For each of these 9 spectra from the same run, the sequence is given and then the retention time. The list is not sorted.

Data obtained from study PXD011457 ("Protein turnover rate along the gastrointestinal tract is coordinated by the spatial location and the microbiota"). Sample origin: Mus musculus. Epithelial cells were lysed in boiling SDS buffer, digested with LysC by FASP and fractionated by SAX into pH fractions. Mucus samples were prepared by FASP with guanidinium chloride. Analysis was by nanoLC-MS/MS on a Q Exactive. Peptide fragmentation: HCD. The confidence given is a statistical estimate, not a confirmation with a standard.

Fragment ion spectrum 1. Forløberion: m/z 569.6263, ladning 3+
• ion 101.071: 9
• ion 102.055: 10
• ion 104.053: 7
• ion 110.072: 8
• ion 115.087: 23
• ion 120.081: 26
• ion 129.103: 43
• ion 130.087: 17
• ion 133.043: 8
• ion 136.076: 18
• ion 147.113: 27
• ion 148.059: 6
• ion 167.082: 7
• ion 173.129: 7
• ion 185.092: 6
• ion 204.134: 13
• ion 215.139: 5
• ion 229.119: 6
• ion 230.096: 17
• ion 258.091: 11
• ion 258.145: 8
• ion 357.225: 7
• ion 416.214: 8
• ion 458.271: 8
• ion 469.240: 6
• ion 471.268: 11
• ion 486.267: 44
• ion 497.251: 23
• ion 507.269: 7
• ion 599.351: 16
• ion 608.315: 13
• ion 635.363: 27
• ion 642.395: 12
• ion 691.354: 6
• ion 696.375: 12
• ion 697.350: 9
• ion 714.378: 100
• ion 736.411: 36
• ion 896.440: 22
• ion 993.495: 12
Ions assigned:
- 101.071: Q immonium
- 102.055: E immonium
- 120.081: F immonium
- 129.103: y1-H2O
- 130.087: y1-NH3
- 133.043: C(cam) immonium
- 147.113: y1
- 229.119: int(LD)
- 230.096: int(PC(+57.02)-CO)
- 258.091: int(PC(+57.02))
- 357.225: b3
- 458.271: a4
- 469.240: b4-NH3
- 486.267: b4
- 497.251: y8 2+
- 599.351: b5
- 635.363: y5
- 697.350: b6-NH3
- 714.378: b6
- 736.411: y6
- 896.440: y7
- 993.495: y8
Rank 1: RSLELDPC(+57.02)TGFQRK 99%
RT (min): 52.3

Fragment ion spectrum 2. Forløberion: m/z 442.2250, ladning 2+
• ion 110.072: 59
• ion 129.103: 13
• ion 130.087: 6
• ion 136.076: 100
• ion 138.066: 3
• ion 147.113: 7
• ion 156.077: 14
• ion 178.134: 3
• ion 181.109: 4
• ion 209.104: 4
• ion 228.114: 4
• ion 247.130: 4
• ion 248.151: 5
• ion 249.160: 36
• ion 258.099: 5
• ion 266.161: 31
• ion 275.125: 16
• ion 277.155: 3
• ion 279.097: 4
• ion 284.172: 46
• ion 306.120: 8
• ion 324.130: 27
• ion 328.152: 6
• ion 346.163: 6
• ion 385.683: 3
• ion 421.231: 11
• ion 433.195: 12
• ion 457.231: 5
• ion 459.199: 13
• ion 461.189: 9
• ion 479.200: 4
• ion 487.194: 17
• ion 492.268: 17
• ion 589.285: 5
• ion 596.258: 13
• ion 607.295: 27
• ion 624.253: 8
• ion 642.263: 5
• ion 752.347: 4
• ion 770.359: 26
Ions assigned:
- 110.072: H immonium
- 129.103: y1-H2O
- 130.087: y1-NH3
- 136.076: Y immonium
- 147.113: y1
- 181.109: int(AH-CO)
- 209.104: int(AH)
- 247.130: int(HH-CO)
- 249.160: a2
- 266.161: y2-H2O
- 275.125: int(HH)
- 277.155: b2
- 279.097: int(YD)
- 284.172: y2
- 324.130: int(DAH)
- 346.163: int(AHH)
- 385.683: y6 2+
- 421.231: y3
- 461.189: int(DAHH)
- 487.194: int(YDAH)
- 492.268: y4
- 589.285: y5-H2O
- 607.295: y5
- 752.347: y6-H2O
- 770.359: y6
Rank 1: IYDAHHK 99%
RT (min): 4.5

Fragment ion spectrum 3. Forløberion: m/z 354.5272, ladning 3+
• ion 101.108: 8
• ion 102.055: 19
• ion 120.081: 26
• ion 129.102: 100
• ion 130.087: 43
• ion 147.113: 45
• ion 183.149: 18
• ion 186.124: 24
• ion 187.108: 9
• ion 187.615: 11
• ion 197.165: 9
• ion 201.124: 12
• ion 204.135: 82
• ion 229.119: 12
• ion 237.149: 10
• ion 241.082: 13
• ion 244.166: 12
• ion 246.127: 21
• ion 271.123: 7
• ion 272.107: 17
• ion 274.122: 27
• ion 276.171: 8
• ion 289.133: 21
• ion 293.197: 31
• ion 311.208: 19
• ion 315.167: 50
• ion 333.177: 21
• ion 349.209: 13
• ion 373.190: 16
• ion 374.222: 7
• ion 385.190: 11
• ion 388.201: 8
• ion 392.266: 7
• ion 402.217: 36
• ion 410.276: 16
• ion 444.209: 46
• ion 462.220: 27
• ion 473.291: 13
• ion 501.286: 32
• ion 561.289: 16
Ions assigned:
- 101.108: a1
- 102.055: E immonium
- 129.102: y1-H2O
- 130.087: y1-NH3
- 147.113: y1
- 186.124: y2-H2O
- 187.108: y2-NH3
- 201.124: int(VE-CO)
- 204.135: y2
- 229.119: int(VE)
- 246.127: int(C(+57.02)I-CO)
- 271.123: b2-H2O
- 272.107: b2-NH3
- 274.122: int(C(+57.02)I)
- 289.133: b2
- 315.167: y3-H2O
- 333.177: y3
- 373.190: int(C(+57.02)IV)
- 374.222: a3
- 385.190: b3-NH3
- 402.217: b3
- 444.209: y4-H2O
- 462.220: y4
- 473.291: a4
- 501.286: b4
- 561.289: y5
Rank 1: KC(+57.02)IVVEEGK 99%
RT (min): 12.0

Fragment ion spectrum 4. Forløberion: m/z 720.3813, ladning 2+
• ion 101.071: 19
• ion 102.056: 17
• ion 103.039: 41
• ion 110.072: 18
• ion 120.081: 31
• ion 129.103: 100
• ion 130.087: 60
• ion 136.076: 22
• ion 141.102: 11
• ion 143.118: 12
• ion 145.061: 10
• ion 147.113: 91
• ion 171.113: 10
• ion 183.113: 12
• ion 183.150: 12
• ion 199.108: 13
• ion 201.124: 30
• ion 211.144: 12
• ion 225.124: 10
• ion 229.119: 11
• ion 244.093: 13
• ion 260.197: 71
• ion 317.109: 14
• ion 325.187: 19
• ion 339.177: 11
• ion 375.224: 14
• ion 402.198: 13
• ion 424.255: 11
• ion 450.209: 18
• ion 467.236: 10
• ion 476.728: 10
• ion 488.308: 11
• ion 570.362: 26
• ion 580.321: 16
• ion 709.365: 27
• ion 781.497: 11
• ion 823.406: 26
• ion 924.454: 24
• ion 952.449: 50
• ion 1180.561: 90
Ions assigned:
- 101.071: Q immonium
- 102.056: E immonium
- 129.103: y1-H2O
- 130.087: y1-NH3
- 147.113: y1
- 201.124: int(LD-CO)
- 229.119: int(LD)
- 244.093: int(EN)
- 260.197: y2
- 339.177: b3
- 375.224: y3
- 450.209: b4-NH3
- 467.236: b4
- 476.728: b8 2+
- 488.308: y4
- 580.321: b5
- 709.365: b6
- 823.406: b7
- 924.454: a8
- 952.449: b8
- 1180.561: b10
Rank 1: (-17.03)-QARQLENELDLK 99%
RT (min): 91.7

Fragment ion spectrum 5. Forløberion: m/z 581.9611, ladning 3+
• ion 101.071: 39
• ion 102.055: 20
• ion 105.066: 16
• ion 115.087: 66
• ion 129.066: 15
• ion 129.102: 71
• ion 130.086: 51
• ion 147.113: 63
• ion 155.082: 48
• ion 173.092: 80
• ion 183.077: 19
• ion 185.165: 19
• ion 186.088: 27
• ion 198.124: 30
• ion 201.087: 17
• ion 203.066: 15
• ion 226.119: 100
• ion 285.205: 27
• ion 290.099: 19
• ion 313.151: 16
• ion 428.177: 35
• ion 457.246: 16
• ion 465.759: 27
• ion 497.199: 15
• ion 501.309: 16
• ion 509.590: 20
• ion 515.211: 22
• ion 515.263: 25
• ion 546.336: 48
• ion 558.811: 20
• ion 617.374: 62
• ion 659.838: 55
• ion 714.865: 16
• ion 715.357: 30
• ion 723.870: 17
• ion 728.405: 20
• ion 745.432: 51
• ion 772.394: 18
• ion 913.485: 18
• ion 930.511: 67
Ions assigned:
- 101.071: Q immonium
- 102.055: a1
- 129.066: int(AG)
- 129.102: y1-H2O
- 130.086: y1-NH3
- 147.113: y1
- 173.092: a2
- 183.077: b2-H2O
- 186.088: int(GQ)
- 198.124: int(PQ-CO)
- 201.087: b2
- 203.066: int(SD)
- 226.119: int(PQ)
- 290.099: int(SDS)
- 313.151: int(PQS)
- 428.177: int(PQSD)
- 457.246: y9-NH3 2+
- 465.759: y9 2+
- 515.211: int(PQSDS)
- 515.263: y15 3+
- 546.336: y5
- 558.811: y11 2+
- 617.374: y6
- 659.838: y13 2+
- 714.865: y14-H2O 2+
- 715.357: y14-NH3 2+
- 723.870: y14 2+
- 728.405: y7-NH3
- 745.432: y7
- 772.394: y15 2+
- 913.485: y9-NH3
- 930.511: y9
Rank 1: EAPQSDSVGQQAGRSVK 99%
RT (min): 19.6

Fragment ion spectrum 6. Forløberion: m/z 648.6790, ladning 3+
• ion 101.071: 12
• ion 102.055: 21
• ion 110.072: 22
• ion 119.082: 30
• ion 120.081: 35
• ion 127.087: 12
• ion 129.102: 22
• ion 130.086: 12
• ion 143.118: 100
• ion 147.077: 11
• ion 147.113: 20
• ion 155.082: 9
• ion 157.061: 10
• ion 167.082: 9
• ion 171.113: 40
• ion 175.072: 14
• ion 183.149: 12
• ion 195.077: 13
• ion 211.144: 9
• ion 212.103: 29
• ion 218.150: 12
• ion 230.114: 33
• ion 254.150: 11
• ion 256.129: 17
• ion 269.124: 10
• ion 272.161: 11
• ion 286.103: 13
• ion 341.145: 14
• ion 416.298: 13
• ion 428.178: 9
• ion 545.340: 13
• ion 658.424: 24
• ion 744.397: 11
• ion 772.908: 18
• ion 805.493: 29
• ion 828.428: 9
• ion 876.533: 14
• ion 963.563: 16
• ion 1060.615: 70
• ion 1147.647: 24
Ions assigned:
- 101.071: Q immonium
- 102.055: E immonium
- 120.081: F immonium
- 127.087: int(GP-CO)
- 129.102: y1-H2O
- 130.086: y1-NH3
- 143.118: a2
- 147.113: y1
- 155.082: int(GP)
- 171.113: b2
- 212.103: int(PN)
- 230.114: int(TQ)
- 254.150: b3-H2O
- 256.129: int(PSA)
- 269.124: int(GPN)
- 272.161: b3
- 341.145: int(PNE)
- 416.298: y3
- 428.178: int(PNES)
- 545.340: y4
- 658.424: y5
- 744.397: y13 2+
- 772.908: y14 2+
- 805.493: y6
- 828.428: y15-NH3 2+
- 876.533: y7
- 963.563: y8
- 1060.615: y9
- 1147.647: y10
Rank 1: GITQGPNESPSAFLERLK 99%
RT (min): 96.4

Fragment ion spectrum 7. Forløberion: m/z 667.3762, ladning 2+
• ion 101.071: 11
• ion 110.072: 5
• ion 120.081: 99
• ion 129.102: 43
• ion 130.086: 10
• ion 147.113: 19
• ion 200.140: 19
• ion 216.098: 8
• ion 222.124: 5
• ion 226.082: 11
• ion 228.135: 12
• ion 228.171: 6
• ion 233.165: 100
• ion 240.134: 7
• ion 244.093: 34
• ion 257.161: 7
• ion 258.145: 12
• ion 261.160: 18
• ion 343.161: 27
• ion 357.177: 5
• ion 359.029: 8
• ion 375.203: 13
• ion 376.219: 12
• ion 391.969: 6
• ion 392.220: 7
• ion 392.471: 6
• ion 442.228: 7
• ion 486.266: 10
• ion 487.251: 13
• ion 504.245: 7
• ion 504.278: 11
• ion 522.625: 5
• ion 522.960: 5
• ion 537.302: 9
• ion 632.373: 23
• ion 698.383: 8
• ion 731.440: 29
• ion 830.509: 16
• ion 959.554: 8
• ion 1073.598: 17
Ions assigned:
- 101.071: Q immonium
- 120.081: F immonium
- 129.102: y1-H2O
- 130.086: y1-NH3
- 147.113: y1
- 200.140: int(IN-CO)
- 216.098: int(NE-CO)
- 226.082: int(NE-H2O)
- 228.135: int(IN)
- 228.171: int(VK)
- 233.165: a2
- 244.093: int(NE)
- 257.161: y2-H2O
- 258.145: y2-NH3
- 261.160: b2
- 343.161: int(NEV)
- 357.177: int(INE)
- 375.203: b3
- 376.219: y3
- 442.228: int(NEVV)
- 486.266: y4-H2O
- 487.251: y4-NH3
- 504.245: b4
- 504.278: y4
- 537.302: y9 2+
- 632.373: y5
- 731.440: y6
- 830.509: y7
- 959.554: y8
- 1073.598: y9
Rank 1: FINEVVKQTQK 99%
RT (min): 35.7

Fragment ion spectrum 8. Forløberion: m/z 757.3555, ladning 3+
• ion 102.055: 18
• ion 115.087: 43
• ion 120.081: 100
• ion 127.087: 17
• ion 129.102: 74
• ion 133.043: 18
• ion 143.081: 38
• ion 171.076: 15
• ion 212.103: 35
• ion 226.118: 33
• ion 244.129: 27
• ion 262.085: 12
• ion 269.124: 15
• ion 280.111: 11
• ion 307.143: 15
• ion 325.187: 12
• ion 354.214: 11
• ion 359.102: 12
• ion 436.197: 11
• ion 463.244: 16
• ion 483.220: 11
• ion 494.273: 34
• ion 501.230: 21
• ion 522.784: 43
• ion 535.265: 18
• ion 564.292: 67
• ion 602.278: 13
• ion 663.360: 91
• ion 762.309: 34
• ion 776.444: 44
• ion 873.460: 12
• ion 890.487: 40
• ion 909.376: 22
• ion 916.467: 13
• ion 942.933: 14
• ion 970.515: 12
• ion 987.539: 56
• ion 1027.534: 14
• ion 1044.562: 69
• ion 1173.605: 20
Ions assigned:
- 102.055: E immonium
- 115.087: a2
- 120.081: F immonium
- 129.102: y1-H2O
- 133.043: C(cam) immonium
- 143.081: b2
- 212.103: int(PN)
- 244.129: int(DK)
- 262.085: int(TC(+57.02))
- 269.124: int(GPN)
- 307.143: y2
- 325.187: int(PNL)
- 463.244: y3
- 483.220: b5-H2O
- 494.273: y8 2+
- 501.230: b5
- 522.784: y9 2+
- 564.292: y4
- 602.278: b6
- 663.360: y5
- 762.309: b7
- 776.444: y6
- 873.460: y7-NH3
- 890.487: y7
- 909.376: b8
- 942.933: y16 2+
- 970.515: y8-NH3
- 987.539: y8
- 1027.534: y9-NH3
- 1044.562: y9
- 1173.605: y10
Rank 1: AADKDTC(+57.02)FSTEGPNLVTRC(+57.02)K 99%
RT (min): 54.5

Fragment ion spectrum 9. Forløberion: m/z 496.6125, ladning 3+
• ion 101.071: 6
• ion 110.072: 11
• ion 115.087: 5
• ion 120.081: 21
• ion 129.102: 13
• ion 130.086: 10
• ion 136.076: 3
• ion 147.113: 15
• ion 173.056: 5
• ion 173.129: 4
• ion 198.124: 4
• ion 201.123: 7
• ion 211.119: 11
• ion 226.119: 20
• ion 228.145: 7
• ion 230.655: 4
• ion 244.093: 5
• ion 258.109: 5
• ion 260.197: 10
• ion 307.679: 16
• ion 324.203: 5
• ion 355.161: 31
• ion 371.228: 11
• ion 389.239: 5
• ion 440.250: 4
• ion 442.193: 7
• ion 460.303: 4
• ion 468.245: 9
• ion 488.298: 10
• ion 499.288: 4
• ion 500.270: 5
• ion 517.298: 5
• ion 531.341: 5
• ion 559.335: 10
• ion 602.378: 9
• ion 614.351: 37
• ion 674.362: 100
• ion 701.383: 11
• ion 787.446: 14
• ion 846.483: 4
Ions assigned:
- 101.071: Q immonium
- 120.081: F immonium
- 129.102: y1-H2O
- 130.086: y1-NH3
- 147.113: y1
- 173.129: int(LS-CO)
- 198.124: int(PQ-CO)
- 201.123: int(LS)
- 211.119: b2-NH3
- 226.119: int(PQ)
- 228.145: b2
- 258.109: int(QE)
- 260.197: y2
- 307.679: y5 2+
- 324.203: b3-NH3
- 355.161: int(PQE)
- 371.228: y3-H2O
- 389.239: y3
- 442.193: int(SPQE)
- 460.303: a4
- 468.245: int(PQEI)
- 488.298: b4
- 499.288: y4-H2O
- 500.270: y4-NH3
- 517.298: y4
- 531.341: a5
- 559.335: b5
- 614.351: y5
- 674.362: b6
- 701.383: y6
- 787.446: b7
Rank 1: ARIFADLSPQEIK 99%
RT (min): 83.8